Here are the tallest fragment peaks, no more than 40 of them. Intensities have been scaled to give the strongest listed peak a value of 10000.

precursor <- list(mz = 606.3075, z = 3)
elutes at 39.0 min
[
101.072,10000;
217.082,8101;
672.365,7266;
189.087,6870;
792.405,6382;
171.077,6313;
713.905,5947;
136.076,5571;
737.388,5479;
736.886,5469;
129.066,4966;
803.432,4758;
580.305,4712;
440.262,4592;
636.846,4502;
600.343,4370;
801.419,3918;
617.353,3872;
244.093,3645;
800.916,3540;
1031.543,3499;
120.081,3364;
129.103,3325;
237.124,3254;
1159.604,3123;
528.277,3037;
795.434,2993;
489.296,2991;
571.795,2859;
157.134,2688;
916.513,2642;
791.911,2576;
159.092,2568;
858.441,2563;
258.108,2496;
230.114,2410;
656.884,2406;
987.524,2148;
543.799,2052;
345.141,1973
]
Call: TDQEAIQDLWQWRK
Reliability: secure
Competing matches: none
Modified residues: none; Monoisotopic mass: 1815.8904 Da; Error: +5.6 ppm; Share of listed intensity explained: 66%; Cleavages seen: 10 of 13; Protein's organism: Homo sapiens; Residues whose order the peaks leave open: T1-D2, W12-K14
Fragment assignments: 489.296 is y3; 617.353 is y4; 803.432 is y5; 916.513 is y6; 1031.543 is y7; 1159.604 is y8; 580.305 is y8^2+; 636.846 is y9^2+; 672.365 is y10^2+; 736.886 is y11^2+; 800.916 is y12^2+; 217.082 is b2; 345.141 is b3; 129.103 is y1-18; 571.795 is y8-17^2+; 791.911 is y12-18^2+; 792.405 is y12-17^2+; 189.087 is a2; 230.114 is internal QE-28; 244.093 is internal DQ; 258.108 is internal QE; 101.072 is Imm-Q; 159.092 is Imm-W; 737.388 is y11^2+ M+1; 801.419 is y12^2+ M+1

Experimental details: Species: Homo sapiens. Sample conditions: strain: HUVEC; material: endothelial cell lysate immunoprecipitate; treatment: untreated; time: 0 min; method: nanoLC-MS/MS Q Exactive, label-free DDA. Acquired with HCD fragmentation.